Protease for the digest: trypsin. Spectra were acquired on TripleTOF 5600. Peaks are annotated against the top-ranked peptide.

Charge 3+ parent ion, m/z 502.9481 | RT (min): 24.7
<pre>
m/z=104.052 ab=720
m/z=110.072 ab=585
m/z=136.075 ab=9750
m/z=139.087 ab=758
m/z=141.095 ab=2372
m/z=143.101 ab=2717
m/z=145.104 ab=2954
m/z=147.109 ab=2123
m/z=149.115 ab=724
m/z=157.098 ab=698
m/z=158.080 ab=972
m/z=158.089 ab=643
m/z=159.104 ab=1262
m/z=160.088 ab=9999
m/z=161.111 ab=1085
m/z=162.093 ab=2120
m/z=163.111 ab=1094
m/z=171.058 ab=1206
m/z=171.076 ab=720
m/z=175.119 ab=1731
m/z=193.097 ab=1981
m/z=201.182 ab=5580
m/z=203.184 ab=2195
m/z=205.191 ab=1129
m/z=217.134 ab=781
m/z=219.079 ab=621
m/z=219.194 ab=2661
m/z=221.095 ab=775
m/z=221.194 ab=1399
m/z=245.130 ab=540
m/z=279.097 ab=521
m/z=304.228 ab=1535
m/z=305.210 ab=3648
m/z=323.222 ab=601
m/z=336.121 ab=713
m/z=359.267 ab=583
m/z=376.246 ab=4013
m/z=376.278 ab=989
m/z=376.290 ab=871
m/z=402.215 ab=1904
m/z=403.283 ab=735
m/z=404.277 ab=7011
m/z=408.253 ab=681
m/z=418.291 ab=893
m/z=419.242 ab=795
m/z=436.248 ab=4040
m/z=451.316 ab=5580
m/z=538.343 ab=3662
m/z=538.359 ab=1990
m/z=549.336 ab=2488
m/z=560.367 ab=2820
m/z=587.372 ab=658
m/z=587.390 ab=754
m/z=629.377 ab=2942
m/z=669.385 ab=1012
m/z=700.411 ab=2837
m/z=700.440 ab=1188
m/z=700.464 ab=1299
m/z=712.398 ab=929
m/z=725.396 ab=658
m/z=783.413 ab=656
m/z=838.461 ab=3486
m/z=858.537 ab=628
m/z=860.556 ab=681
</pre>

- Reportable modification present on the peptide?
  Reportable modification: yes; an iTRAQ 8-plex tag on the N-terminus and an iTRAQ 8-plex tag on K8.

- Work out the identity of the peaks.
  451.32 → y1 +K(+304.21)
538.34 → y2 +S
669.39 → y3 +M
404.28 → b1 +(+304.21)-V
560.37 → b3 +VG
838.46 → b5 +YD
376.29 → a1
104.05 → imm. M
136.08 → imm. Y
305.21 → intact tag

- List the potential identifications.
  (+304.21)-VVGYDMSK(+304.21), almost certain

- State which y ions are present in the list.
  y1, y2 and y3.

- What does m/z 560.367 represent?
  What appears at m/z 560.367 is b3, namely the first 3 residues (VVG), charge 1+.